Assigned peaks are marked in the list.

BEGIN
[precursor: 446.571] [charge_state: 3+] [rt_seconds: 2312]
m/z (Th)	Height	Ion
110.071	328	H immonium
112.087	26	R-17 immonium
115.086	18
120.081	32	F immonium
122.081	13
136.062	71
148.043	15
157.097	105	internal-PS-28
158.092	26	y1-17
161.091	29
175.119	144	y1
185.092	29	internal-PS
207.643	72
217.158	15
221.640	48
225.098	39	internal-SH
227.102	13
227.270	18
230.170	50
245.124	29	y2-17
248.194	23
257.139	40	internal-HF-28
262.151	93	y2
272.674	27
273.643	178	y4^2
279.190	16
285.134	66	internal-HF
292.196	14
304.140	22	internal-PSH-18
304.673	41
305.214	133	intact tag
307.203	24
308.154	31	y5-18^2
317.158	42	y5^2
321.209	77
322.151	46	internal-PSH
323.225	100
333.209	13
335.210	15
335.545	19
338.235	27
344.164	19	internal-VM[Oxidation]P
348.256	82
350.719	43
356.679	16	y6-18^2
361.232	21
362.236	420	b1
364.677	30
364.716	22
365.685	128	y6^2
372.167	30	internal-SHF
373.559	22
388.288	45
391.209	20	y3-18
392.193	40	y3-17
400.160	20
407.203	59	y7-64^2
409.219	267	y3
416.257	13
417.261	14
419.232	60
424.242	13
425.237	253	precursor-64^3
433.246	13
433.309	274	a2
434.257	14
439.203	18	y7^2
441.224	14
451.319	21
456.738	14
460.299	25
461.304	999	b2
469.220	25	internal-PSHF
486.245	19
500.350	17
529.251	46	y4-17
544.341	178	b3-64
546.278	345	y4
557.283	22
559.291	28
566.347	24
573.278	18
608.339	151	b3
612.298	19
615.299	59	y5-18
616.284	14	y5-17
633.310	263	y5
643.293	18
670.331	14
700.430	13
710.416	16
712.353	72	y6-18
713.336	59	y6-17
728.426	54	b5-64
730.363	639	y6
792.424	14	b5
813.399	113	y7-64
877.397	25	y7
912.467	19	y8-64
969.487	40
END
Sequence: [TMTpro]-GVM[Oxidation]PSHFSR - 0.99
Mods: a TMTpro tag on the N-terminus and oxidation on M3
Intensity explained: 80%
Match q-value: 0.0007
Organism: Homo sapiens
Neutral mass: 1336.691 Da
Order taken from the database: none

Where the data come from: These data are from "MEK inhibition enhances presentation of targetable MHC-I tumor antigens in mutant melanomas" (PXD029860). In terms of species, the sample is from Homo sapiens. Experimental condition: strain: SK-MEL-28; material: melanoma cells. The protein sample was treated with trypsin for digestion. MS2 spectra: HCD, acquired on Orbitrap Exploris 480.